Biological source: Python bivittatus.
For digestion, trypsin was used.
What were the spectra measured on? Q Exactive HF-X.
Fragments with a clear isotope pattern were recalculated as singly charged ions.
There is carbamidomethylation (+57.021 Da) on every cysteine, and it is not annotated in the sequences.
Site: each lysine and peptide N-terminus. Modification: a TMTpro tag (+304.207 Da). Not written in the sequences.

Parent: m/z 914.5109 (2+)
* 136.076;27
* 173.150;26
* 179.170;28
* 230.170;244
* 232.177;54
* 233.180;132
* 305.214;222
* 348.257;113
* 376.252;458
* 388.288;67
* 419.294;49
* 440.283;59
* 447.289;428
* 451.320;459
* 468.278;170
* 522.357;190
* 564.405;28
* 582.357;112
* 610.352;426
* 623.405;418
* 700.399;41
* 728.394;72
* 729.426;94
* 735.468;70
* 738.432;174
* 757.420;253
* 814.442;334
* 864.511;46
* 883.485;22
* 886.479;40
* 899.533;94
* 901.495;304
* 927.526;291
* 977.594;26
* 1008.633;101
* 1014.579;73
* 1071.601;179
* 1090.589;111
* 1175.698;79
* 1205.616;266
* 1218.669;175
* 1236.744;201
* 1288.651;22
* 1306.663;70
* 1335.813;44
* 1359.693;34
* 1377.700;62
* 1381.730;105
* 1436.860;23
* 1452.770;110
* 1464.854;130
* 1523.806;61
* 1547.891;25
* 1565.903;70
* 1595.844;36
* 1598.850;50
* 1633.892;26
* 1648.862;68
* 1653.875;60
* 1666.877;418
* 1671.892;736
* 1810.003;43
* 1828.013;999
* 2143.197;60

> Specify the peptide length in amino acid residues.
It contains 11 residues.

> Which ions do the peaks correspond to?
136.076 [imm. Y], 305.214 [cleaved tag], 348.257 [a1], 376.252 [b1], 419.294 [a2], 447.289 [b2], 451.320 [y1], 522.357 [y2], 582.357 [a3], 610.352 [b3], 623.405 [y3], 729.426 [a4], 738.432 [y4], 757.420 [b4], 814.442 [b5], 883.485 [y5-H2O], 899.533 [a6], 901.495 [y5], 927.526 [b6], 1014.579 [y6], 1071.601 [y7], 1090.589 [b7], 1205.616 [b8], 1218.669 [y8], 1288.651 [b9-H2O], 1306.663 [b9], 1359.693 [b10-H2O], 1377.700 [b10], 1381.730 [y9], 1452.770 [y10], 1828.013 [parent]

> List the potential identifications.
AAYFGIYDTAK
ID confidence: high

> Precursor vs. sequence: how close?
From the calculated m/z, 914.5105, an error of +0.5 ppm follows.

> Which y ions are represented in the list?
y1, y2, y3, y4, y5, y6, y7, y8, y9 and y10.

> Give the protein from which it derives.
ADP/ATP translocase (LOC103056684, A0A9F2WJ68), residues 189 to 199; the same sequence is also encoded elsewhere (other genes: 1).

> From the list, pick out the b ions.
b1, b2, b3, b4, b5, b6, b7, b8, b9 and b10.